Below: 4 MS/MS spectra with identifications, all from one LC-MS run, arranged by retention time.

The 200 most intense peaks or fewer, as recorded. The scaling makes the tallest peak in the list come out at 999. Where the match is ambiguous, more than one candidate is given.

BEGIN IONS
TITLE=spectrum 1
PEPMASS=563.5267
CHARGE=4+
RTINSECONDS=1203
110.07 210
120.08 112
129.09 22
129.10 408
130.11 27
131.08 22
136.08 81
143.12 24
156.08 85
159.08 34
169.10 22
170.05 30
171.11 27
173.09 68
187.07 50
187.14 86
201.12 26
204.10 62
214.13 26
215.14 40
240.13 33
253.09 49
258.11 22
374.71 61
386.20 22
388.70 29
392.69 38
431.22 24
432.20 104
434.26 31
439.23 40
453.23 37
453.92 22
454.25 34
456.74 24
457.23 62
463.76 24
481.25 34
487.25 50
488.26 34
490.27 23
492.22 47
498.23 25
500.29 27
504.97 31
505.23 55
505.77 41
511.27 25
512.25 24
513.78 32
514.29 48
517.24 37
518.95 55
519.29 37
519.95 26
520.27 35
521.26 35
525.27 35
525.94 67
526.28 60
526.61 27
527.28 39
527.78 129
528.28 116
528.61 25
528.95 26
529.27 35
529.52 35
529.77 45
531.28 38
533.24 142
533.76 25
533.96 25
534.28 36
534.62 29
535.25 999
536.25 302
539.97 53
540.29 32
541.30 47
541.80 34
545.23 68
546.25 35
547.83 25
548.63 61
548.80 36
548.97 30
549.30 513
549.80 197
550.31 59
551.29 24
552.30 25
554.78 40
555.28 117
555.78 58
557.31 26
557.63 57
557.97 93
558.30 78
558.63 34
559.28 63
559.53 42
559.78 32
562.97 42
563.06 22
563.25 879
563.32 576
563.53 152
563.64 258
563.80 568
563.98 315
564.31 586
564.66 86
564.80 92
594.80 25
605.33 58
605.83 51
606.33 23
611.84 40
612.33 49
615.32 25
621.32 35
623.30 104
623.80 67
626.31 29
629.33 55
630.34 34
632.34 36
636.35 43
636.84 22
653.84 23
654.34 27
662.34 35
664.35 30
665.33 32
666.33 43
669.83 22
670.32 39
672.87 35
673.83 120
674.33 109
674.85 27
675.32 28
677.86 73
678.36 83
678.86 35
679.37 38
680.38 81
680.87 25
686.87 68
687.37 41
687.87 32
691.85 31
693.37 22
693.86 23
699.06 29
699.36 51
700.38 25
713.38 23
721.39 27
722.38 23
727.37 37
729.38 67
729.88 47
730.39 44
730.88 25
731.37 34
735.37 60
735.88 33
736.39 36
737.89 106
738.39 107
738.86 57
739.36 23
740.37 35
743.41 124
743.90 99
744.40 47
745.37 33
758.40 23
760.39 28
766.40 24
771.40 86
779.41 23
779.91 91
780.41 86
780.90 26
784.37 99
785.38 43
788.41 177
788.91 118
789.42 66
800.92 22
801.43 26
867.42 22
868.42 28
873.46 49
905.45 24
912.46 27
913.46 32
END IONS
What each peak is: imm H 110.07; imm F 120.08; a2+ 131.08; y1+ 156.08; b2+ 159.08; b7++ 388.70; y7++ 392.69; b8++ 453.23; y8++ 456.74; b5+ 500.29; y9-H2O++ 512.25; y9++ 521.26; precursor-NH3++++ 559.28; precursor-NH3++++ isotope 559.53; precursor-NH3++++ 2nd isotope 559.78; precursor++++ 563.53; y10++ 594.80; y11++ 623.30; y11++ isotope 623.80; b6+ 629.33; b6+ isotope 630.34; y5+ 670.32; y12++ 673.83; y12++ isotope 674.33; b7-H2O+ 758.40; y7+ 784.37; y7+ isotope 785.38; b8+ 905.45; y8+ 912.46
Interpretation: SARKGEFETGFEKGGQTREH (90%)
Matched intensity: 12%

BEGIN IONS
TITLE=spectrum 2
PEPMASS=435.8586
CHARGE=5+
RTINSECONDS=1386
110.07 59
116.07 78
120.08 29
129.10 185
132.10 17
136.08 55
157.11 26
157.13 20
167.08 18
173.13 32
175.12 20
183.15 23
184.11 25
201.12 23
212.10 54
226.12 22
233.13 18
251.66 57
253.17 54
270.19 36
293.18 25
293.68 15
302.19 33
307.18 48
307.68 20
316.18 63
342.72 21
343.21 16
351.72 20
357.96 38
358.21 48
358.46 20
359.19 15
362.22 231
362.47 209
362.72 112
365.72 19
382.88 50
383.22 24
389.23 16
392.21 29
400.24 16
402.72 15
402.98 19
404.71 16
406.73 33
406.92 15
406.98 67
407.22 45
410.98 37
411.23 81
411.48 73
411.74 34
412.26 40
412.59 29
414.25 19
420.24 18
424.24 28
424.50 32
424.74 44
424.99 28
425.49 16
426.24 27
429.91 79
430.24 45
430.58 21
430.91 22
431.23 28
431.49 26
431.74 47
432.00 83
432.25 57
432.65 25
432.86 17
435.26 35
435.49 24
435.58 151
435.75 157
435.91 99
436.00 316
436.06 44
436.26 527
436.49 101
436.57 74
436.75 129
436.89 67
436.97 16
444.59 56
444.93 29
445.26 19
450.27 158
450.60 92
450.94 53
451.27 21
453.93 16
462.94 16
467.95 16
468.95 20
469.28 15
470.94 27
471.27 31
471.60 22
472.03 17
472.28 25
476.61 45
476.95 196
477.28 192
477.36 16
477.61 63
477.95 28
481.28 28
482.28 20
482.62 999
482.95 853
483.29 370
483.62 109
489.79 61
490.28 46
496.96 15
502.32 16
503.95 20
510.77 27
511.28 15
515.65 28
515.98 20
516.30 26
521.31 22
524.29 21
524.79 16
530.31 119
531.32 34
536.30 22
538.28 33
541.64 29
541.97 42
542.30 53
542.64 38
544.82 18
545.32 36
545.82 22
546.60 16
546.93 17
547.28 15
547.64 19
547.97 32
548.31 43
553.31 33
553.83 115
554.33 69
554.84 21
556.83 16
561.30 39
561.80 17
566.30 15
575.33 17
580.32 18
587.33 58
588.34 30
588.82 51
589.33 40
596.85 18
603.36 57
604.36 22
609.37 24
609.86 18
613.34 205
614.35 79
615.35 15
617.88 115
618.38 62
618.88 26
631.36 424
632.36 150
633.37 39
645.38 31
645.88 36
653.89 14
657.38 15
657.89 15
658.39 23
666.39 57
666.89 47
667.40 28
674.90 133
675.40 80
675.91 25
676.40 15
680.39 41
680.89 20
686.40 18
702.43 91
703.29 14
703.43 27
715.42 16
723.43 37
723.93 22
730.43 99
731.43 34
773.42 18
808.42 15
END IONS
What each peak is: imm Y 136.08; y1-H2O+ 157.11; int(TV-CO) 173.13; y1+ 175.12; int(PN-CO) 184.11; int(TV) 201.12; int(PN) 212.10; b2-NH3+ 253.17; b2+ 270.19; b5-H2O++ 307.18; b5-H2O++ isotope 307.68; b5++ 316.18; b6++ 365.72; y10+++ 412.26; y10+++ isotope 412.59; y11+++ 450.27; y11+++ isotope 450.60; y11+++ 2nd isotope 450.94; y11+++ 3rd isotope 451.27; b8++ 471.27; y8-NH3++ 481.28; y12+++ 482.62; y12+++ isotope 482.95; y12+++ 2nd isotope 483.29; y12+++ 3rd isotope 483.62; y8++ 489.79; y8++ isotope 490.28; a4+ 502.32; y13+++ 515.65; b4+ 530.31; b4+ isotope 531.32; y9-NH3++ 545.32; y9-NH3++ isotope 545.82; y9++ 553.83; y9++ isotope 554.33; y9++ 2nd isotope 554.84; a5+ 603.36; a5+ isotope 604.36; y10-NH3++ 609.37; b5-H2O+ 613.34; b5-H2O+ isotope 614.35; b5-H2O+ 2nd isotope 615.35; y10++ 617.88; y10++ isotope 618.38; y10++ 2nd isotope 618.88; b5+ 631.36; b5+ isotope 632.36; b5+ 2nd isotope 633.37; y11-NH3++ 666.39; y11-NH3++ isotope 666.89; y11-NH3++ 2nd isotope 667.40; y11++ 674.90; y11++ isotope 675.40; y11++ 2nd isotope 675.91; y11++ 3rd isotope 676.40; a6+ 702.43; a6+ isotope 703.43; y12++ 723.43; y12++ isotope 723.93; b6+ 730.43; b6+ isotope 731.43
Interpretation: LRPYTVPNKKGTRLGRYR (99%)
Matched intensity: 47%
Protein match: Proteasome subunit beta type-7 (PSMB7, Q99436)
Taxon: Homo sapiens

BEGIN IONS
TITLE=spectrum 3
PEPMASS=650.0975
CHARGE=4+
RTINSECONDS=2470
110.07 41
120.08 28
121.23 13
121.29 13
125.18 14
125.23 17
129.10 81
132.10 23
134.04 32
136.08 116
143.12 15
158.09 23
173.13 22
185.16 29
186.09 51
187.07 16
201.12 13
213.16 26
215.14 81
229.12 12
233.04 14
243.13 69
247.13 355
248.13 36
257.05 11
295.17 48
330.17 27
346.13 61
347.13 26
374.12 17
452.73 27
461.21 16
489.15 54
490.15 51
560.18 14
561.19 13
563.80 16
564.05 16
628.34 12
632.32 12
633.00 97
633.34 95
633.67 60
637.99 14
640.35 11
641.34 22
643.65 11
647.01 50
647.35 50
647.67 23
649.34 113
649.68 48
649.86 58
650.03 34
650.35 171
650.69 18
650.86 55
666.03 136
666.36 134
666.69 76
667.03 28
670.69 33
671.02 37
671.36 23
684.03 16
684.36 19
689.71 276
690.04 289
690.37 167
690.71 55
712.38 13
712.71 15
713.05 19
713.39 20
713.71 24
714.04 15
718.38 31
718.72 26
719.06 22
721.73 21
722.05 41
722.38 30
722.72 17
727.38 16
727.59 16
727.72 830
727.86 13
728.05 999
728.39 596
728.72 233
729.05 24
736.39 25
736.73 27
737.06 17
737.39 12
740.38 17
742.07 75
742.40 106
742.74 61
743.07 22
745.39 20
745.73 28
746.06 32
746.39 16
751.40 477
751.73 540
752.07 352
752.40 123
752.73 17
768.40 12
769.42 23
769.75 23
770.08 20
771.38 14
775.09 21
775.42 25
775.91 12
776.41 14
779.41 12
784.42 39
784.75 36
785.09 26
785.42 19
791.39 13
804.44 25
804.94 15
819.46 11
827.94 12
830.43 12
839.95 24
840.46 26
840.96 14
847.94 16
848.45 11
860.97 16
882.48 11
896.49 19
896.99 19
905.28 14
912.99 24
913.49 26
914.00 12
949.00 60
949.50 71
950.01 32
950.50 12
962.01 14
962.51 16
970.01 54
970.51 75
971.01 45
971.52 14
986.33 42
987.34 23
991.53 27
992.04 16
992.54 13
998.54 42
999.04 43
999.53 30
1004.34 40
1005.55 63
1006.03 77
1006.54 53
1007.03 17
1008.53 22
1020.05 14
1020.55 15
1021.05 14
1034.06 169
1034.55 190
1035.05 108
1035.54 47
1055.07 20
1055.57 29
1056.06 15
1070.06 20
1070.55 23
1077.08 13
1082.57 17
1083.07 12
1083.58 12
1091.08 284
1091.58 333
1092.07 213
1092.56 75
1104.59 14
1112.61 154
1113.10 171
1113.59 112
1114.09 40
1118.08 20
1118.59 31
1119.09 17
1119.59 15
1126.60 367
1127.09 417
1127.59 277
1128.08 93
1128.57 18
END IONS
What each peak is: y1+ 134.04; int(AN-CO) 158.09; int(VL-CO) 185.16; int(AN) 186.09; int(EG) 187.07; int(VL) 213.16; a2+ 215.14; y2-H2O+ 229.12; b2+ 243.13; y2+ 247.13; y2+ isotope 248.13; b3+ 330.17; b4+ 461.21; b17+++ 633.00; b17+++ isotope 633.34; b17+++ 2nd isotope 633.67; b18+++ 666.03; b18+++ isotope 666.36; b18+++ 2nd isotope 666.69; b18+++ 3rd isotope 667.03; b19+++ 689.71; b19+++ isotope 690.04; b19+++ 2nd isotope 690.37; b19+++ 3rd isotope 690.71; b20+++ 727.72; b20+++ isotope 728.05; b20+++ 2nd isotope 728.39; b20+++ 3rd isotope 728.72; b21+++ 751.40; b21+++ isotope 751.73; b21+++ 2nd isotope 752.07; b21+++ 3rd isotope 752.40; b22+++ 784.42; b22+++ isotope 784.75; b22+++ 2nd isotope 785.09; b22+++ 3rd isotope 785.42; b14++ 819.46; b16-H2O++ 882.48; b17++ 949.00; b17++ isotope 949.50; b17++ 2nd isotope 950.01; b18++ 998.54; b18++ isotope 999.04; b18++ 2nd isotope 999.53; b19++ 1034.06; b19++ isotope 1034.55; b19++ 2nd isotope 1035.05; b20-NH3++ 1082.57; b20-NH3++ isotope 1083.07; b20-NH3++ 2nd isotope 1083.58; b20++ 1091.08; b21-NH3++ 1118.08; b21-NH3++ isotope 1118.59; b21-NH3++ 2nd isotope 1119.09; b21-NH3++ 3rd isotope 1119.59; b21++ 1126.60; b21++ isotope 1127.09; b21++ 2nd isotope 1127.59; b21++ 3rd isotope 1128.08
Interpretation: LESMIKKPRPTRAEGSDVANAVLD (90%)
Matched intensity: 64%
Protein match: Pyruvate kinase PKM (PKM, P14618)
Taxon: Homo sapiens

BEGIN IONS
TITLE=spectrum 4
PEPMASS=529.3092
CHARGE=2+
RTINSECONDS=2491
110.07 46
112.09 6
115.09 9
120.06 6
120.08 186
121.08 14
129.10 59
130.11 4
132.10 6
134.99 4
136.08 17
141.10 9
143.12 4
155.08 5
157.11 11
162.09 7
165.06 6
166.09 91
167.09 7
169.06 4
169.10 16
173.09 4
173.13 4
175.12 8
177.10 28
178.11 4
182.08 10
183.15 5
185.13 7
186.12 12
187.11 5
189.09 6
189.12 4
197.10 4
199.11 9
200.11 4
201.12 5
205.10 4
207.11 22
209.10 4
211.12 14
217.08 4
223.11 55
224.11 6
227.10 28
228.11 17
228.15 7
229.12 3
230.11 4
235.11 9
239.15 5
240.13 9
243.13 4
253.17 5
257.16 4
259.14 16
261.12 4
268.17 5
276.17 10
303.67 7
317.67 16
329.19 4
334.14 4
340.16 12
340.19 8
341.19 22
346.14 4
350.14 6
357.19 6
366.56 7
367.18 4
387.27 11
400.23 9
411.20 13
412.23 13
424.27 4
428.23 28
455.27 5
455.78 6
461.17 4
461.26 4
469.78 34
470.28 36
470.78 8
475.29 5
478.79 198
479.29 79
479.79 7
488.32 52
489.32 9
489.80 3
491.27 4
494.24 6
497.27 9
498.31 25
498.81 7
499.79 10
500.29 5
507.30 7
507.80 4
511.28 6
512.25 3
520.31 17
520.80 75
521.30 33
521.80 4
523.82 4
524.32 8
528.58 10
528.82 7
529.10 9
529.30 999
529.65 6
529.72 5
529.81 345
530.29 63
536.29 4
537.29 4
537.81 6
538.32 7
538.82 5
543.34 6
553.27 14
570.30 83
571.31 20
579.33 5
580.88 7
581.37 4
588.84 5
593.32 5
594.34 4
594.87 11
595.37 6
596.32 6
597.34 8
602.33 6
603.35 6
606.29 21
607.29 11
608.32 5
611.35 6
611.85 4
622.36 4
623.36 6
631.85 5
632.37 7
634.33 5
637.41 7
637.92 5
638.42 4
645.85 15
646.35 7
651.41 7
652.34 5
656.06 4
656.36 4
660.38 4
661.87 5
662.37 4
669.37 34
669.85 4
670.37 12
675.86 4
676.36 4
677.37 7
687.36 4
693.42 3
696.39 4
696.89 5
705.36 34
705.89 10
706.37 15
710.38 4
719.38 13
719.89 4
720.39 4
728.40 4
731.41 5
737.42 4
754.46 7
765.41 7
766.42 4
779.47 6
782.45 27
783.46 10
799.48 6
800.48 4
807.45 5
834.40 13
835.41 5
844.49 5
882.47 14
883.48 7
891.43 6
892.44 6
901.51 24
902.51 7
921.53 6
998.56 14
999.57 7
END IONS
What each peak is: imm R-NH3 112.09; y1+ 120.06; b2-NH3+ 197.10; y2-NH3+ 259.14; y2+ 276.17; b4+ 455.27; b8++ 469.78; y4+ 488.32; y4+ isotope 489.32; precursor-H2O++ 520.31; precursor-NH3++ 520.80; precursor-NH3++ isotope 521.30; precursor-NH3++ 2nd isotope 521.80; b5-NH3+ 553.27; b5+ 570.30; b5+ isotope 571.31; y5+ 603.35; b6-NH3+ 652.34; b6+ 669.37; b6+ isotope 670.37; y6+ 731.41; a7+ 754.46; b7+ 782.45; b7+ isotope 783.46; y7+ 844.49; y8+ 901.51; y8+ isotope 902.51; b8-NH3+ 921.53
Interpretation: RGLQDVLRT (99%)
Matched intensity: 14%
Probable co-eluting peptide: PAVTQHAPYFKGTAV [z=3] - b2+ 169.10; y2+ 189.12; b3+ 268.17; y5+ 475.29; y6+ 622.36; b6+ 634.33; y8+ 882.47

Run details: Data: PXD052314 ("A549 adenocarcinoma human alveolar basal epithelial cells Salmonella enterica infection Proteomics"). The study's record names Escherichia coli and Homo sapiens. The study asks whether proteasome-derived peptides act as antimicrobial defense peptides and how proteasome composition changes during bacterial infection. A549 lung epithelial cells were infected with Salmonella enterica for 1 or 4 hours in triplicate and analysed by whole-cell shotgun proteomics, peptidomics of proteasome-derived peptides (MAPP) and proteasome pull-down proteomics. A549 cells infected with Salmonella enterica; MAPP proteasome-peptide isolation, proteasome pull-down and whole-cell extract; trypsin digestion for shotgun; label-free LC-MS/MS on Orbitrap Exploris 480. Sample conditions: strain: A549; material: cells. Protease treatment was omitted before the peptides were measured. MS instrument: Orbitrap Exploris 480 | fragmentation: HCD.